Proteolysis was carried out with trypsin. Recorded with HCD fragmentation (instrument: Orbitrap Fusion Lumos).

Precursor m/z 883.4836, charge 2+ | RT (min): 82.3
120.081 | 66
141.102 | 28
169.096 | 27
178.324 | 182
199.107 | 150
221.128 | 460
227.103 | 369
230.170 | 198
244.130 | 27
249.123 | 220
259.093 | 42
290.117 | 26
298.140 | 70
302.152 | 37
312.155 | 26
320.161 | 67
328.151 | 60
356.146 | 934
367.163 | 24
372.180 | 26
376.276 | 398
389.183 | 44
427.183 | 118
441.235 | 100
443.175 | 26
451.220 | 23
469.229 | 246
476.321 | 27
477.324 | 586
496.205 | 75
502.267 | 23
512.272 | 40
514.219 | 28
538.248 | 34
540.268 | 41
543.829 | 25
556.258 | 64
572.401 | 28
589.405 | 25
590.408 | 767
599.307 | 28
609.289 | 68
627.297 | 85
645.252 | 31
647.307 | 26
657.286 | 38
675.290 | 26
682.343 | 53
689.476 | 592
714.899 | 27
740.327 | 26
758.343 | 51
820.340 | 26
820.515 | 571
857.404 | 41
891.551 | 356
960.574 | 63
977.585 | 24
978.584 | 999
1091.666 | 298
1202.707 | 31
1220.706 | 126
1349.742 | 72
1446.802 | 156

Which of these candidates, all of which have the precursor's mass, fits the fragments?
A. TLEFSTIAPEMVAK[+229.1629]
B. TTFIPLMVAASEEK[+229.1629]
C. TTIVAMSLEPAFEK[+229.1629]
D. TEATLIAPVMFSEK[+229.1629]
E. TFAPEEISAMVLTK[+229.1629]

TFAPEEISAMVLTK[+229.1629], listed as E.

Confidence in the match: high
Assignments: 120.08 -> imm. F, 141.10 -> int AP-28, 169.10 -> int AP, 199.11 -> int PE-28, 221.13 -> a2, 227.10 -> int PE, 230.17 -> whole tag, 249.12 -> b2, 259.09 -> int EE, 290.12 -> int SAM, 298.14 -> int APE, 302.15 -> b3-18, 320.16 -> b3, 356.15 -> int PEE, 376.28 -> y1, 389.18 -> int SAMV, 427.18 -> int APEE, 469.23 -> int PEEI, 477.32 -> y2, 556.26 -> int PEEIS, 572.40 -> y3-18, 590.41 -> y3, 627.30 -> int PEEISA, 657.29 -> b6-18, 675.29 -> b6, 689.48 -> y4, 714.90 -> y11-18^2+, 820.52 -> y5, 857.40 -> b8-18, 891.55 -> y6, 960.57 -> y7-18, 978.58 -> y7, 1091.67 -> y8, 1202.71 -> y9-18, 1220.71 -> y9, 1349.74 -> y10, 1446.80 -> y11